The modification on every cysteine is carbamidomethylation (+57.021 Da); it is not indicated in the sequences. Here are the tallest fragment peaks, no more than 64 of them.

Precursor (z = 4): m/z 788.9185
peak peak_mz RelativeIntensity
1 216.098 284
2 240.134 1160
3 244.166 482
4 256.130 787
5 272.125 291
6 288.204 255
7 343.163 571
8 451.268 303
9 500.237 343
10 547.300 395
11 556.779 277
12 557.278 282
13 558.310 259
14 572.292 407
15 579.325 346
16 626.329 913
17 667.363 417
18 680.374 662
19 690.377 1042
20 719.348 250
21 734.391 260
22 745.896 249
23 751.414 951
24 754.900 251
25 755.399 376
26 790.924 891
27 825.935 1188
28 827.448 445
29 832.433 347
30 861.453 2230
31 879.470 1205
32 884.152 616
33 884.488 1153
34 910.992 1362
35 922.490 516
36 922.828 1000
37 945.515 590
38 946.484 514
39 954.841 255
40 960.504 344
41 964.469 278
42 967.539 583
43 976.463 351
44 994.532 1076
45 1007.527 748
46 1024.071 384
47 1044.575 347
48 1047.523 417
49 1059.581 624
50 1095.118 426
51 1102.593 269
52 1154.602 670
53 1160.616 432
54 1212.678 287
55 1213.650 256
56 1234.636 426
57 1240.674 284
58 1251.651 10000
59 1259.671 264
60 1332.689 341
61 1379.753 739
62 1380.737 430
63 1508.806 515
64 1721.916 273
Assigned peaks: int TN = 216.098; b3-18 = 256.130; int AAE = 272.125; y2 = 288.204; int DGLG = 343.163; y3 = 451.268; y4 = 579.325; y10(2+) = 626.329; y5 = 680.374; y11(2+) = 690.377; y6-17 = 734.391; y12-18(2+) = 745.896; y6 = 751.414; y12(2+) = 754.900; y12(2+) isotope = 755.399; y14(2+) = 825.935; y23(3+) = 827.448; y15(2+) = 861.453; y7 = 879.470; y25(3+) = 884.152; y25(3+) isotope = 884.488; y16(2+) = 910.992; y26(3+) = 922.490; y26(3+) isotope = 922.828; y27(3+) = 960.504; y17(2+) = 967.539; y8 = 1007.527; y18(2+) = 1024.071; y19(2+) = 1059.581; y20(2+) = 1095.118; y9 = 1154.602; y10-17 = 1234.636; y23(2+) = 1240.674; y10 = 1251.651; b14 = 1332.689; y11 = 1379.753; y12 = 1508.806; y15 = 1721.916
Match: ATTNDGLGPHAALLVAAAEKPFQQATQYIR
ID confidence: 99%
PTMs: none | Precursor error: +1.1 ppm | Cleavages seen: 22 of 29 | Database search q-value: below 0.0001 | From protein: alcohol dehydrogenase (FUG_LOCUS474722, A0A2H3HJW1) | Taxon: Gibberella zeae | Order taken from the database: A1-T3, G6-L7, G8-H10, I29-R30

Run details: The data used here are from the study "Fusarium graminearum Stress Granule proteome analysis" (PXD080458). The biological source of the sample is Fusarium graminearum. Recorded for this sample: extract: stress granule-enriched fraction. Protein digestion was performed with trypsin. These spectra were measured on Q Exactive.